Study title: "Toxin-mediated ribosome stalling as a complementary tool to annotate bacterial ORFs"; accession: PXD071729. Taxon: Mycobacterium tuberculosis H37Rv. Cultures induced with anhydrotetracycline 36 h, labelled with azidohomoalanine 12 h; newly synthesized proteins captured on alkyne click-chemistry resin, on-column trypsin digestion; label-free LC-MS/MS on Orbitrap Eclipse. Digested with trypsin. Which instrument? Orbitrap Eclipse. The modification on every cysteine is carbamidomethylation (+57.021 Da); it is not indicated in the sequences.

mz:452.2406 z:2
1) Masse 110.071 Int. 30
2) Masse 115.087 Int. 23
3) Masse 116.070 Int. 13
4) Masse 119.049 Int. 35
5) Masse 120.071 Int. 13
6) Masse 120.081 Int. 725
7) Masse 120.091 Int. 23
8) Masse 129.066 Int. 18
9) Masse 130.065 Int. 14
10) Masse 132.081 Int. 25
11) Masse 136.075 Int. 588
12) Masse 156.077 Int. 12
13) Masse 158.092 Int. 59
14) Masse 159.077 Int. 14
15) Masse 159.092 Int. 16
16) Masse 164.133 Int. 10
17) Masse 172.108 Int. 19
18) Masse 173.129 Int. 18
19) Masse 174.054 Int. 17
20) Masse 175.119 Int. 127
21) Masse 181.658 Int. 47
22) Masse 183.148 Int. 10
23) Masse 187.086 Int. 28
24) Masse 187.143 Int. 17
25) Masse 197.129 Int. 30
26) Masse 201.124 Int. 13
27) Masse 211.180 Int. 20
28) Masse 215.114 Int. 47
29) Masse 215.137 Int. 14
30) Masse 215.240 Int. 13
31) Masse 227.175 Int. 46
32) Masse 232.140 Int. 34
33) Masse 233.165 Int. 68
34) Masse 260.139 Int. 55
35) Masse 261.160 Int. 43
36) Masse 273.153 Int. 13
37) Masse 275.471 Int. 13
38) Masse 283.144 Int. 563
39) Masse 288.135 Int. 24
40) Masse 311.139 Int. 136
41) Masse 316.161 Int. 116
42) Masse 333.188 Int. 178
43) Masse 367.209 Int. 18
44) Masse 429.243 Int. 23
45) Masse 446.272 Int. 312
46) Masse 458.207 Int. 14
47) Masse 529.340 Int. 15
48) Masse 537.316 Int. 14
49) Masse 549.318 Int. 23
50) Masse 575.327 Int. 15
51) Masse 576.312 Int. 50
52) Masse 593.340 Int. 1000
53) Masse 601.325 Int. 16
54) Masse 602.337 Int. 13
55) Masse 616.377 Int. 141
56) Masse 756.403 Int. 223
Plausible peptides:
1. FYFLTGR - 99%
Modified residues: none
Calculated monoisotopic mass: 902.4650 Da
Cleavages seen: 6 of 6
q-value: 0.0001
Residues the ladder does not order: none
Ions assigned:
mz,ion
593.34,y5
120.08,Imm-F
136.08,Imm-Y
283.14,a2
446.27,y4
756.40,y6
333.19,y3
311.14,b2
175.12,y1
316.16,y3-NH3
233.17,internal FL-CO
158.09,y1-NH3
576.31,y5-NH3
215.11,y2-NH3
261.16,internal FL
232.14,y2
197.13,internal LT-H2O
429.24,y4-NH3
187.14,internal LT-CO
575.33,y5-H2O
215.14,internal LT
159.08,internal TG
458.21,b3